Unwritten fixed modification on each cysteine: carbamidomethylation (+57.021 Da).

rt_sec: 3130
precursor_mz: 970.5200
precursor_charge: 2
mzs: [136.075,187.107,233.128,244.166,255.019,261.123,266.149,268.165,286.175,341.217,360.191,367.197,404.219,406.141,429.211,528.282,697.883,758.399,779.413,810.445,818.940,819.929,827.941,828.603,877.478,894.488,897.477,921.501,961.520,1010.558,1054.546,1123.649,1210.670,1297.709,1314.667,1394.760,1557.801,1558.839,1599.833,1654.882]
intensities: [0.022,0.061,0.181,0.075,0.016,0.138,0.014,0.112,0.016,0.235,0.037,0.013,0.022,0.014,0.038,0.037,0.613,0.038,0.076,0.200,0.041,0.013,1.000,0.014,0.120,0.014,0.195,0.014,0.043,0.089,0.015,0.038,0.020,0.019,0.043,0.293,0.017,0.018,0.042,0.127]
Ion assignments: y2 +PK at 244.166; y3 +P at 341.217; y7 at 810.445; y8 +S at 897.477; y9 +L at 1010.558; y10 +L at 1123.649; y11 +S at 1210.670; y12 +S at 1297.709; y13 +P at 1394.760; y13 2+ at 697.883; y14 2+ +Y at 779.413; y15 +P at 1654.882; y15 2+ at 827.941; y16 2+ +V at 877.478; b2 +VS at 187.107; b3 +V at 286.175; b15 at 1599.833; y15-H2O 2+ at 818.940; b3-H2O at 268.165; b5-H2O at 528.282; p-H2O 2+ at 961.520; internal PY-CO at 233.128; internal PY at 261.123; internal VPY at 360.191; immonium Y at 136.075
Sequences that fit:
1) VSVPYPSSLLSPSREPPK | fairly high, 90%
Modified residues: none
Molecular formula: C88H142N22O27
Theoretical neutral mass: 1939.0415 Da
Protein: Peroxynitrite isomerase THAP4 (THAP4, Q8WY91)
Taxon: Homo sapiens
Observed mass: 1939.025 Da

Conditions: The sample was taken from Homo sapiens. Digested with trypsin. Peptides were fragmented with HCD.